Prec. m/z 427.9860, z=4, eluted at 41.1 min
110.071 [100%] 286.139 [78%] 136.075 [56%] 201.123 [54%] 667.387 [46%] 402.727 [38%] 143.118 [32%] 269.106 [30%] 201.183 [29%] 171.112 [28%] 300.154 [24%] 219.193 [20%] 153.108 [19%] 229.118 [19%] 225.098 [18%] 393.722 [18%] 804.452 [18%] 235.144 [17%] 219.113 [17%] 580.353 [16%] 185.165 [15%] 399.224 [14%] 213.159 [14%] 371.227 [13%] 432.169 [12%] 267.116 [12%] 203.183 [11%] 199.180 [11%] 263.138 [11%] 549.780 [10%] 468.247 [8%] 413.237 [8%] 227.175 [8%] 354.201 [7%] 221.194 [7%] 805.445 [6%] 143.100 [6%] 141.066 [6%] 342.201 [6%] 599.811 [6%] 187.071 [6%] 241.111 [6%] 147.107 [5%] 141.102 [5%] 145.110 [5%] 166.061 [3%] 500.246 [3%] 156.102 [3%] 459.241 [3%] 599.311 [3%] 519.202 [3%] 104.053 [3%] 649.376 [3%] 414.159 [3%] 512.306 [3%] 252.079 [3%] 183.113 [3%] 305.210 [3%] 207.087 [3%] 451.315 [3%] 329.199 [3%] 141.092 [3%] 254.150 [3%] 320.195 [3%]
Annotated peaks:
mz,ion
580.35,y2 +K[iTRAQ8plex]E
667.39,y3 +S
804.45,y4 +H
402.73,y4++
468.25,y5++ +M
549.78,y6++ +Y
599.31,y7++ +V
805.45,y11++
171.11,b2 +VA
286.14,b3 +D
399.22,b4 +L
512.31,b5 +L
649.38,y3-H2O
393.72,y4-H2O++
459.24,y5-H2O++
143.12,a2
371.23,a4
185.17,LV-CO internal
187.07,AD internal
199.18,LL-CO internal
201.12,DL-CO internal
207.09,HS-H2O internal
213.16,LV internal
225.10,HS internal
227.18,LL internal
229.12,DL internal
235.14,VY-CO internal
241.11,MH-CO internal
263.14,VY internal
269.11,MH internal
300.15,ADL internal
342.20,DLL internal
413.24,ADLL internal
432.17,YMH internal
519.20,YMHS internal
104.05,Imm-M
110.07,Imm-H
136.08,Imm-Y
305.21,intact tag
First choice: VADLLVYMHSK[iTRAQ8plex]E (confidence 99%)
Modified residues: an iTRAQ 8-plex tag on K11
Molecular formula: C70[13C]7H125N18[15N]O22S
Bonds covered: 10 of 11
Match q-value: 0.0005
Protein's organism: Ctenopharyngodon idella
Measured neutral mass: 1707.915 Da
Order taken from the database: K11-E12

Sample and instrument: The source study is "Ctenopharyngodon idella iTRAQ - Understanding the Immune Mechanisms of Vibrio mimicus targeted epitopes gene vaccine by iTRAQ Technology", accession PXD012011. Sample: Ctenopharyngodon idella. Protein extraction, trypsin digestion, iTRAQ 8-plex labelling (119, 121), strong cation exchange fractionation into 12 fractions, C18 desalting, nano-LC-MS/MS. Digestion protease: trypsin. Spectra were acquired on Q Exactive.